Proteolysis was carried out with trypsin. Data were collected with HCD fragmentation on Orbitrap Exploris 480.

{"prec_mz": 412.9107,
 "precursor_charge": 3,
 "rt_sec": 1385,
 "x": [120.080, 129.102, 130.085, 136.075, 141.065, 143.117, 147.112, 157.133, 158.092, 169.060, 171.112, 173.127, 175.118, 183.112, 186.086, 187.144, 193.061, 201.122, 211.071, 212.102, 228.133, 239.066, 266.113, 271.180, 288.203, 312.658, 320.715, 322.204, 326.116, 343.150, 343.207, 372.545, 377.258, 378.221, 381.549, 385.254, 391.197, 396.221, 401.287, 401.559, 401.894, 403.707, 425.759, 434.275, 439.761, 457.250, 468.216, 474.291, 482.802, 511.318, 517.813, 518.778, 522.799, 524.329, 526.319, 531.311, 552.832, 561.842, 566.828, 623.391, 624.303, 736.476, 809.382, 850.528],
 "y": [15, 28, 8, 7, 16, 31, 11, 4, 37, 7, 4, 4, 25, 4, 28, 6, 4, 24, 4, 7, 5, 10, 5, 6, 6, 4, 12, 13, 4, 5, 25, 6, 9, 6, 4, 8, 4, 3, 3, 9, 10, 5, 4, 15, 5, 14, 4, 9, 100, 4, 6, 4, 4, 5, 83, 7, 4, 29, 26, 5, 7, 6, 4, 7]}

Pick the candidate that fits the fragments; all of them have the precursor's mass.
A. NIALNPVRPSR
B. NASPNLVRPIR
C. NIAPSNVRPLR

Selected: B, NASPNLVRPIR. Matching b and y ions: 4 for A, 11 for B and 8 for C.

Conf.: firm
What each peak is:
- 158.092: a(2)+
- 169.060: b(2)-NH3+
- 175.118: y(1)+
- 186.086: b(2)+
- 212.102: internal-PN
- 228.133: internal-NL
- 271.180: y(4)++
- 288.203: y(2)+
- 320.715: y(5)++
- 322.204: y(8)+++
- 377.258: y(6)++
- 385.254: y(3)+
- 425.759: y(7)-NH3++
- 434.275: y(7)++
- 474.291: y(8)-NH3++
- 482.802: y(8)++
- 517.813: y(9)-NH3++
- 522.799: b(10)-H2O++
- 524.329: y(4)-NH3+
- 526.319: y(9)++
- 552.832: y(10)-H2O++
- 561.842: y(10)++
- 623.391: y(5)-NH3+
- 736.476: y(6)-NH3+
- 850.528: y(7)-NH3+